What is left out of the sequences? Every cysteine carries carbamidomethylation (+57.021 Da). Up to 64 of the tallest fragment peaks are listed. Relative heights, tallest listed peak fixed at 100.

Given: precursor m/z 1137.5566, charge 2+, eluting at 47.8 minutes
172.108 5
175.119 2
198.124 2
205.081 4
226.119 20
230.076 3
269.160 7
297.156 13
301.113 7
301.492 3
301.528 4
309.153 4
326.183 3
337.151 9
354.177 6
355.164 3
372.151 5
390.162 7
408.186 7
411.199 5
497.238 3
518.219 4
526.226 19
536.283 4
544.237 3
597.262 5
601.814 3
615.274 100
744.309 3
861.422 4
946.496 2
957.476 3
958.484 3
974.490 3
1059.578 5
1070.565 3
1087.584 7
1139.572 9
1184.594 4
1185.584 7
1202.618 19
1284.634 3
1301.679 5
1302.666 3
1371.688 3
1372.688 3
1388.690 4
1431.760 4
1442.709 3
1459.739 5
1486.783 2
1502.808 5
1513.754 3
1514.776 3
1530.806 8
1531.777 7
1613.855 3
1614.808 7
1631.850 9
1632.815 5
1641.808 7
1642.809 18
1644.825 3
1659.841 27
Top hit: QAVDRYQLLDVSAAEPGAAGGDA
Reliability: 0.99
Elemental formula: C96H152N28O36 | Precursor error: +2.7 ppm | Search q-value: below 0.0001 | Residues the ladder does not order: Q1-Q7, G17-A18, A19-G21, D22-A23
Peak labels:
172.108	a2
205.081	y2
226.119	int(PGA)
230.076	int(GGD)
297.156	int(PGAA)
301.113	y4-H2O
354.177	int(PGAAG)
372.151	y5-H2O
390.162	y5
411.199	int(PGAAGG)
518.219	y7
597.262	y8-H2O
615.274	y8
744.309	y9
861.422	b7
957.476	b8-NH3
958.484	b8-NH3 13C
974.490	b8
1070.565	b9-NH3
1087.584	b9
1184.594	b10-H2O
1185.584	b10-NH3
1202.618	b10
1284.634	b11-NH3
1301.679	b11
1371.688	b12-NH3
1372.688	b12-NH3 13C
1388.690	b12
1431.760	a13
1442.709	b13-NH3
1459.739	b13
1513.754	b14-NH3
1530.806	b14
1641.808	b15-H2O
1642.809	b15-NH3
1659.841	b15

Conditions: Organism: Streptomyces peucetius subsp. caesius. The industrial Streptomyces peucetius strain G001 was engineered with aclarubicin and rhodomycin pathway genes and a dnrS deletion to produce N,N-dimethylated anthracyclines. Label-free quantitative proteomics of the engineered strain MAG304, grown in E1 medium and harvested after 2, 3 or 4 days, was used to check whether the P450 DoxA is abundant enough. Digestion of the proteins employed trypsin. Note that the data were acquired on Q Exactive HF with HCD fragmentation.